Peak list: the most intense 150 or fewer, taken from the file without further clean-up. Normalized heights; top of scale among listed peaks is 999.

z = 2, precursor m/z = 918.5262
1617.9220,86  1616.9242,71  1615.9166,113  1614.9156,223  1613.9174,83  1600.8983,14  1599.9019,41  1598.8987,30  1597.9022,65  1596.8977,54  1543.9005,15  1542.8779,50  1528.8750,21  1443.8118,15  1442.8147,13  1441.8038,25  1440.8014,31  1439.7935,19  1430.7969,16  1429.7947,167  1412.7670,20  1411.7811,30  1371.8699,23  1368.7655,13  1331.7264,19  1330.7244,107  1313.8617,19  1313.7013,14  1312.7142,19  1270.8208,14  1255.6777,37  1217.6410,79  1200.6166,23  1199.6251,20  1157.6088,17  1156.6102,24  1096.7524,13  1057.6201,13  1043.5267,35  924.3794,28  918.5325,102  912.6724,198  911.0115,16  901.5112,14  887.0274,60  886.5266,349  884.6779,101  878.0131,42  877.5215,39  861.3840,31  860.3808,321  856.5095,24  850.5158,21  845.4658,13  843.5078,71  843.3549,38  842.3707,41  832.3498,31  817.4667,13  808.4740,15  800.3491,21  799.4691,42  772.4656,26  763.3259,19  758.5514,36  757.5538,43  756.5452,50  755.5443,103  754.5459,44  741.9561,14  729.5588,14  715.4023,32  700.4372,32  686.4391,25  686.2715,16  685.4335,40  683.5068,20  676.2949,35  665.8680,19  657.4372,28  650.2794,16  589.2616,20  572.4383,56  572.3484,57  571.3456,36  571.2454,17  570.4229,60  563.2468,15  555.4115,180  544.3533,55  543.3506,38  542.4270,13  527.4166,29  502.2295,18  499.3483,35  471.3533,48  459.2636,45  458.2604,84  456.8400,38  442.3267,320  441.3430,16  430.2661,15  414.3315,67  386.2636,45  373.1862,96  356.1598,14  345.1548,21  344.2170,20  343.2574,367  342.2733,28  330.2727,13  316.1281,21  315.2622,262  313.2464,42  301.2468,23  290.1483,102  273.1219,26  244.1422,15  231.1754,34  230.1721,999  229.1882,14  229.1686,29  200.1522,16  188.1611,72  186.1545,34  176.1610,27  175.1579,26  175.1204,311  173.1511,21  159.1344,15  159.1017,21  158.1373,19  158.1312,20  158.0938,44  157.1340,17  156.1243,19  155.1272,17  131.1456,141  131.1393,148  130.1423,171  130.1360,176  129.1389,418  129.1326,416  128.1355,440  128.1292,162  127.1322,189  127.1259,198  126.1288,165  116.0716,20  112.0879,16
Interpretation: [TMT6plex]-IVLK[TMT6plex]PSSSEM[Oxidation]DR (99%)
Modified residues: a TMT 6/10/11-plex tag on the N-terminus, a TMT 6/10/11-plex tag on K4 and oxidation on M10
Formula: C73[13C]8H140N18[15N]2O25S
Theoretical neutral mass: 1835.0228 Da
Share of listed intensity explained: 68%
Bonds covered: 9 of 11
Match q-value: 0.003
Protein: Formylmethanofuran dehydrogenase subunit E region (Dhaf_0346, B8G1P0)
Location: 94-105
Protein's organism: Desulfitobacterium hafniense
Precursor neutral mass: 1835.038 Da
Ions assigned:
y1 175.1204
y2 290.1483
y8 924.3794
b1 343.2574
b2 442.3267
b3 555.4115
b4 912.6724
b6 1096.7524
b8 1270.8208
b9^2 700.4372
y1-NH3 158.0938
y2-NH3 273.1219
y3-CH4SO 373.1862
y4-CH4SO 502.2295
y5-CH4SO 589.2616
y6-CH4SO 676.2949
y7-CH4SO 763.3259
y8-CH4SO 860.3808
y9-CH4SO 1217.6410
y10-CH4SO 1330.7244
y11-CH4SO 1429.7947
a1 315.2622
a2 414.3315
a3 527.4166
a4 884.6779
parent-CH4SO^2 886.5266
parent^2 918.5325
int. VLK[TMT6plex] 570.4229
R-NH3 immonium 112.0879
tag ion 230.1721
tag reporter 126.1288
tag reporter 127.1259
tag reporter 127.1322
tag reporter 128.1292
tag reporter 128.1355
tag reporter 129.1326
tag reporter 129.1389
tag reporter 130.1360
tag reporter 130.1423
tag reporter 131.1393
tag reporter 131.1456
tag ion isotope 231.1754
y8-CH4SO isotope 861.3840
parent-CH4SO^2 isotope 887.0274
y10-CH4SO isotope 1331.7264
y11-CH4SO isotope 1430.7969

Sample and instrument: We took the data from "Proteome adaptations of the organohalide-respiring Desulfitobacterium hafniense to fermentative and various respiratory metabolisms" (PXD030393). Species sampled: Desulfitobacterium hafniense DCB-2. Proteolysis: trypsin. Which instrument and fragmentation? Orbitrap Fusion Lumos and HCD.